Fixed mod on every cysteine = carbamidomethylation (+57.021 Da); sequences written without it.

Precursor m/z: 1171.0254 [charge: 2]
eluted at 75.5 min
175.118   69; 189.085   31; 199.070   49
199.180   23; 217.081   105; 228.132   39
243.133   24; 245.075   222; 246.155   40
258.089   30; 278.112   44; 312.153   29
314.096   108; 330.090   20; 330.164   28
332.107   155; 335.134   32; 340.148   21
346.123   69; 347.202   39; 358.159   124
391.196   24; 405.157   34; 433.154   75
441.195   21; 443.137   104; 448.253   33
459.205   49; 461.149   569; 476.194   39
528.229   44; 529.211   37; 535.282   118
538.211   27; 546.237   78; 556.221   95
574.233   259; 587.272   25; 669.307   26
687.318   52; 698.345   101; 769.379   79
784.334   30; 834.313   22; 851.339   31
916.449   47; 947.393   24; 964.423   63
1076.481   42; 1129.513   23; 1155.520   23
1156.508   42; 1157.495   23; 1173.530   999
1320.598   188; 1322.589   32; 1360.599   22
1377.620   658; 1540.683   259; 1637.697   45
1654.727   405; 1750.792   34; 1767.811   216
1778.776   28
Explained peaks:
  175.118 y1
  246.155 y2
  347.202 y3
  448.253 y4
  535.282 y5
  698.345 y6
  769.379 y7
  916.449 y8
  1076.481 y9
  1173.530 y10
  587.272 y10^2
  1320.598 y11
  1377.620 y12
  1540.683 y13
  1654.727 y14
  1767.811 y15
  217.081 b2
  332.107 b3
  461.149 b4
  574.233 b5
  687.318 b6
  964.423 b8
  1155.520 y10-H2O
  1156.508 y10-NH3
  1360.599 y12-NH3
  1637.697 y14-NH3
  1750.792 y15-NH3
  199.070 b2-H2O
  314.096 b3-H2O
  443.137 b4-H2O
  556.221 b5-H2O
  669.307 b6-H2O
  784.334 b7-NH3
  947.393 b8-NH3
  189.085 a2
  433.154 a4
  546.237 a5
  228.132 int(IN)
  243.133 int(EI)
  245.075 int(DE)
  258.089 int(PC)
  278.112 int(NY)
  335.134 int(NYG)
  340.148 int(DEI-H2O)
  346.123 int(TDE)
  358.159 int(DEI)
  391.196 int(INY)
  405.157 int(FPC)
  459.205 int(TDEI)
  476.194 int(PCFA)
Plausible peptides:
  DTDEIINYGFPCFAYSTTAR	very strong
Modified residues: only the fixed ones
Chemical formula: C104H149N25O35S
Error: -0.3 ppm
Intensity explained: 94%
Backbone bonds with an ion: 18 of 19
From protein: Demethylmenaquinone methyltransferase (PTTT1_LOCUS46377, A0A8J9T519)
Protein positions: 151-170
Protein's organism: Phaeodactylum tricornutum
Neutral mass: 2340.036 Da
Residues whose order the peaks leave open: D1-T2

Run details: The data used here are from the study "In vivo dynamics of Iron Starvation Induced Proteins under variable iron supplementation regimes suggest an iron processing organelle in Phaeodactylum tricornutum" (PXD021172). Organism of origin: Phaeodactylum tricornutum. The peptides come from proteins digested with trypsin. Instrument = Q Exactive Plus.